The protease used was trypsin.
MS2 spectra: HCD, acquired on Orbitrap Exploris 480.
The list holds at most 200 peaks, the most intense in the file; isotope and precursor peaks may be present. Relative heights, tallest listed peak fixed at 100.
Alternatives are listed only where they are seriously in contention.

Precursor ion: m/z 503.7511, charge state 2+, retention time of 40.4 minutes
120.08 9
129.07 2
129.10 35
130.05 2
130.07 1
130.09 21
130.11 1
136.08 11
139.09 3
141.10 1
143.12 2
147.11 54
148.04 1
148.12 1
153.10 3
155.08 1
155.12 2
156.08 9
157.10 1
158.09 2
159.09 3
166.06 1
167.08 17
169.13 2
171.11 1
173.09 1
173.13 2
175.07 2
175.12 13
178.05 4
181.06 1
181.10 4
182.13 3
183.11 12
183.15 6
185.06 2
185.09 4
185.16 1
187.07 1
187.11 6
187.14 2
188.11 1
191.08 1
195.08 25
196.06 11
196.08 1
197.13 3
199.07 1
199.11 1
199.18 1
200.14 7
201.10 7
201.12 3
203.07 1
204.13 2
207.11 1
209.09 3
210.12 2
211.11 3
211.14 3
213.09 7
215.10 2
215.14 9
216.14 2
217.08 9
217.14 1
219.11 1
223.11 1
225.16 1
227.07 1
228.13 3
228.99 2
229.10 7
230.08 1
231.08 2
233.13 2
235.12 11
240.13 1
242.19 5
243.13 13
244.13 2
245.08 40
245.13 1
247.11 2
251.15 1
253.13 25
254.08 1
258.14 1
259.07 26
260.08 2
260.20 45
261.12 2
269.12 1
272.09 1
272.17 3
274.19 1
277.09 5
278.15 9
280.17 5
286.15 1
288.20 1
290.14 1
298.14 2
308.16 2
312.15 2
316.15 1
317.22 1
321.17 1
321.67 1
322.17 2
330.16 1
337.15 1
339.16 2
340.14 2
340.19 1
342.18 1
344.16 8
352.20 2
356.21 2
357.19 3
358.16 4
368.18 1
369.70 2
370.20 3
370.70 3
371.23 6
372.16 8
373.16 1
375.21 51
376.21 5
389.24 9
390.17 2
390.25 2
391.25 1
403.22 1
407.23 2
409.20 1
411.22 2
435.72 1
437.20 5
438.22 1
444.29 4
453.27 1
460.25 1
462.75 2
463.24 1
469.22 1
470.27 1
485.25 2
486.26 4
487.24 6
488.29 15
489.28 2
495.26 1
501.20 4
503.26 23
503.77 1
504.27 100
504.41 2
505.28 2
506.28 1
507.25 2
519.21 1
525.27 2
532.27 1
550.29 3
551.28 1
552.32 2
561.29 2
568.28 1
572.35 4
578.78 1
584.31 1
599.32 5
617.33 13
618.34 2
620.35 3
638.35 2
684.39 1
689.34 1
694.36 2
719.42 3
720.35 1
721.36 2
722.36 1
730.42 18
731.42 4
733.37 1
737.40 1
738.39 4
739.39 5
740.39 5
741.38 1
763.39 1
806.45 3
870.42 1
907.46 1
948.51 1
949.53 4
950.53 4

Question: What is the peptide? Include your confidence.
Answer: EM[Oxidation]IELPMK (confidence 99%)

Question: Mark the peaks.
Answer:
y1	147.11
y2	278.15
y3	375.21
y4	488.29
y5	617.33
y6	730.42
b2	277.09
b3	390.17
y1-H2O	129.10
y1-NH3	130.09
y2-NH3	261.12
y5-H2O	599.32
b2-CH4SO	213.09
b2-H2O	259.07
b3-H2O	372.16
b4-H2O	501.20
y1 M+1	148.12
b2-H2O M+1	260.08
b3-H2O M+1	373.16
y3 M+1	376.21
y5 M+1	618.34
y6 M+1	731.42

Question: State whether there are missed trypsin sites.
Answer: None were missed.

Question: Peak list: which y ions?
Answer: y1, y2, y3, y4, y5 and y6.

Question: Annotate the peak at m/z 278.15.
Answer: The identity of the m/z 278.15 peak is y2: the last 2 residues (MK), charge 1+.